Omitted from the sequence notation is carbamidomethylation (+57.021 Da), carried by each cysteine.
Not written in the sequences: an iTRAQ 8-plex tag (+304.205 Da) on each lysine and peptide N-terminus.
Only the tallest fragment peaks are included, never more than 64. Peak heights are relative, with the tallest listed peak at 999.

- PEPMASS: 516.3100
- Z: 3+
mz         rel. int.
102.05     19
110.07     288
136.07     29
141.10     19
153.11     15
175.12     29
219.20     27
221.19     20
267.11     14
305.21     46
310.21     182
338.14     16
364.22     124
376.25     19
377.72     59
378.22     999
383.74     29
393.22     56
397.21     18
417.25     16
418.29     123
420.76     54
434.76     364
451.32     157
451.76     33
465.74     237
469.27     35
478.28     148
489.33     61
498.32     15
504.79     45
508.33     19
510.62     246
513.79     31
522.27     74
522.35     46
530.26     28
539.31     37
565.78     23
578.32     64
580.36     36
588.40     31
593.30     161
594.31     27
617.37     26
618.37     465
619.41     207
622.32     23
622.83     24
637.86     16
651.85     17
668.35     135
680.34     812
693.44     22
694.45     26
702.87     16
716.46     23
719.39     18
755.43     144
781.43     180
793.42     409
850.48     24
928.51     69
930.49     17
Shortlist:
1) AYELFPAK (very strong, 99%)
Modified residues: only the fixed ones | Chemical formula: C60[13C]14H115N15[15N]2O18 | Calculated mass: 1545.9016 Da | Explained intensity: 17% | Bond coverage: 7 of 7 | From protein: Tripeptidyl-peptidase 2 (PHATRDRAFT_26948, B7FXC9) | Protein positions: 133-140 | Protein's organism: Phaeodactylum tricornutum | Precursor neutral mass: 1545.908 Da
Identified fragments:
immonium E	102.05
immonium Y	136.07
intact tag	305.21
y3^2	310.21
b1	376.25
y4^2	383.74
y1	451.32
y2	522.35
b2	539.31
y3	619.41
b3	668.35
b4	781.43
b5	928.51

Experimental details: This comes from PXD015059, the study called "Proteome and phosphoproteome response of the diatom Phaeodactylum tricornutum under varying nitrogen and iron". The analysed material came from Phaeodactylum tricornutum. The sample: material: cells. The protease used was trypsin. The data come from LTQ Orbitrap Velos.